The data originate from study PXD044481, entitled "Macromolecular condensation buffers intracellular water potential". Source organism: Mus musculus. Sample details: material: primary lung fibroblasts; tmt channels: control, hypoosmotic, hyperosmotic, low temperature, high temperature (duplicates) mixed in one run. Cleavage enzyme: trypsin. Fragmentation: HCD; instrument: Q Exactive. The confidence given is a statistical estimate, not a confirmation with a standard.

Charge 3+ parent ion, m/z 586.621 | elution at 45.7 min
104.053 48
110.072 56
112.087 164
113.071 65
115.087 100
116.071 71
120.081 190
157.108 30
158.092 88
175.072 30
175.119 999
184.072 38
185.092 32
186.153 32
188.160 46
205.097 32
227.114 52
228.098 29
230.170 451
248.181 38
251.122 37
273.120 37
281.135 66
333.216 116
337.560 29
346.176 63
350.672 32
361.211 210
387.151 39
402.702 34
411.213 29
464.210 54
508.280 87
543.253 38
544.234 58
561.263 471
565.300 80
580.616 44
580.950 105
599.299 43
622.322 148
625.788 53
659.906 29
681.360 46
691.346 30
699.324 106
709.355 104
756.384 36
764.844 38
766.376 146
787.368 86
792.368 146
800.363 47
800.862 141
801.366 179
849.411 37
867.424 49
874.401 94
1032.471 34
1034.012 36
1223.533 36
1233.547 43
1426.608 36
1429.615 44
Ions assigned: 175.119: y1; 561.263: y5; 230.170: intact tag; 361.211: b1; 120.081: immonium F; 112.087: immonium R-NH3; 622.322: b4; 792.368: b14(2+); 766.376: b6; 333.216: a1; 699.324: y14(2+); 709.355: b5; 874.401: y8-NH3; 158.092: y1-NH3; 508.280: b2; 787.368: y7-NH3; 565.300: b3; 281.135: y5(2+); 544.234: y5-NH3; 464.210: y4; 625.788: y13(2+); 867.424: b7; 104.053: immonium M; 681.360: a5; 580.616: precursor-H2O(3+); 599.299: b10(2+); 1233.547: y13-NH3; 387.151: internal PSSN[+0.9840]; 543.253: y5-H2O; 849.411: b7-H2O; 273.120: y2-NH3; 402.702: y7(2+); 1032.471: y10-NH3; 350.672: y6-NH3(2+); 205.097: internal FG; 185.092: internal PS; 691.346: b12(2+); 175.072: internal SS; 157.108: y1-H2O
Possible peptides:
1. [+229.1629]-MFGGSGTSSRPSSN[+0.9840]R (prob. 0.99)
Modified residues: a TMT 6/10/11-plex tag on the N-terminus and deamidation on N14
Molecular formula: C68[13C]4H117N22[15N]O26S
Calculated mass: 1756.8365 Da
Matched intensity: 76%
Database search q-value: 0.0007
Protein's organism: Mus musculus
Measured neutral mass: 1756.841 Da